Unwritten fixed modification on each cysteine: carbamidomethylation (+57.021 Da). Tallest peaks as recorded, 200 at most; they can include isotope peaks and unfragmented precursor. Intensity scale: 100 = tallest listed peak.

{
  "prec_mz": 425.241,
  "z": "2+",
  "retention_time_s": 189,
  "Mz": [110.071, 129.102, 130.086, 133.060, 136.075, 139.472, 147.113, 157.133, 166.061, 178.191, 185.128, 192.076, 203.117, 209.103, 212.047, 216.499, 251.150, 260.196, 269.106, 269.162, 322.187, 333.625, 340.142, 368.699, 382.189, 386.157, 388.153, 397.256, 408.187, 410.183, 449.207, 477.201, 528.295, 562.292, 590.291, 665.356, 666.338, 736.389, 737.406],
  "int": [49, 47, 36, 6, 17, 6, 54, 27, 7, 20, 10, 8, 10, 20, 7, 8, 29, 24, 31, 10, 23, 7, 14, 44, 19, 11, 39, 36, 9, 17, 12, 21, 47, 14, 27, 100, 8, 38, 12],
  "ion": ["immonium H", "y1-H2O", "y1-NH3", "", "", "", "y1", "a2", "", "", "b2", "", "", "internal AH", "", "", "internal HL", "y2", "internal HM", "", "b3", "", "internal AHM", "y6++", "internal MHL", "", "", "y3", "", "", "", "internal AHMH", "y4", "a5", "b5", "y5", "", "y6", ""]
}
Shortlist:
#1 IAHMHLK	confident, 99%
PTMs: none
Elemental formula: C38H64N12O8S
Theoretical neutral mass: 848.4691 Da
Matched intensity: 77%
Cleavages seen: 6 of 6
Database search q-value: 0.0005
Precursor neutral mass: 848.467 Da
Order not shown by the fragments: none

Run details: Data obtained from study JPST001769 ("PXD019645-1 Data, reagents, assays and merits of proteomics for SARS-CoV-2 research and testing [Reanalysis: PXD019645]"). The protease here was trypsin. Instrument: Orbitrap Fusion Lumos.